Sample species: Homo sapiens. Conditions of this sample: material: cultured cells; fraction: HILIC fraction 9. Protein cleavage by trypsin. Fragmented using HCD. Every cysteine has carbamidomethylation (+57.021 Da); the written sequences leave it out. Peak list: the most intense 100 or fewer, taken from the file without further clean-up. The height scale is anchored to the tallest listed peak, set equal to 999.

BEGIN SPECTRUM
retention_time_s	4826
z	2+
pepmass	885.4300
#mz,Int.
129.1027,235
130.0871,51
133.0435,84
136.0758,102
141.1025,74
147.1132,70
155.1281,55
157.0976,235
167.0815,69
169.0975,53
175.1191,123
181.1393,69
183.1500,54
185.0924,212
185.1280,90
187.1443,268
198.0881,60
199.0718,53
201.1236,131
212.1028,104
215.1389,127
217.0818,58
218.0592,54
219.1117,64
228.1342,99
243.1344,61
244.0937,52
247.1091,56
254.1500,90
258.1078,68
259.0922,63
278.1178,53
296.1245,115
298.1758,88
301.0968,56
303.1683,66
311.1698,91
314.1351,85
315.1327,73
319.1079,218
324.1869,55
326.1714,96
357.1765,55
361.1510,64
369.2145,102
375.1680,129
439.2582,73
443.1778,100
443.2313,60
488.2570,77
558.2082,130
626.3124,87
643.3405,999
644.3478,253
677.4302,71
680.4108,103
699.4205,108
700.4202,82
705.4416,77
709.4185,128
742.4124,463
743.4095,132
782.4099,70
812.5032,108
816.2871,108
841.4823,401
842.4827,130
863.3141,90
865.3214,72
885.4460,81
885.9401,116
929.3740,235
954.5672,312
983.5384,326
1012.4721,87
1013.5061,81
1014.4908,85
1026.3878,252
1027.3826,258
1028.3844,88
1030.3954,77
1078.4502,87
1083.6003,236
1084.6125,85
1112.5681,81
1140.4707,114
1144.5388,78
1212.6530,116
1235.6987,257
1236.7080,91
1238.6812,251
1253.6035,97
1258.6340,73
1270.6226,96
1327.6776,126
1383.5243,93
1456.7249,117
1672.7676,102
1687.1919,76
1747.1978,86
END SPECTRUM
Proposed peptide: PSEEDEELVVPELER (99%)
Monoisotopic mass: 1768.8367 Da | Error: +4.9 ppm | Intensity explained: 41% | Protein match: A disintegrin and metalloproteinase with thrombospondin motifs 1 (ADAMTS1, Q9UHI8) | Protein positions: 53-67 | Protein's organism: Homo sapiens | Measured neutral mass: 1768.845 Da | Residues the ladder does not order: P11-E14
Assignments:
mz,ion
175.12,y1
643.34,y5
742.41,y6
841.48,y7
954.57,y8
1083.60,y9
1212.65,y10
1327.68,y11
1456.72,y12
1672.77,y14
185.09,b2
314.14,b3
443.18,b4
558.21,b5
816.29,b7
929.37,b8
626.31,y5-NH3
167.08,b2-H2O
296.12,b3-H2O
157.10,a2
326.17,internal VPE
439.26,internal VPEL
644.35,y5 13C
743.41,y6 13C
842.48,y7 13C
1084.61,y9 13C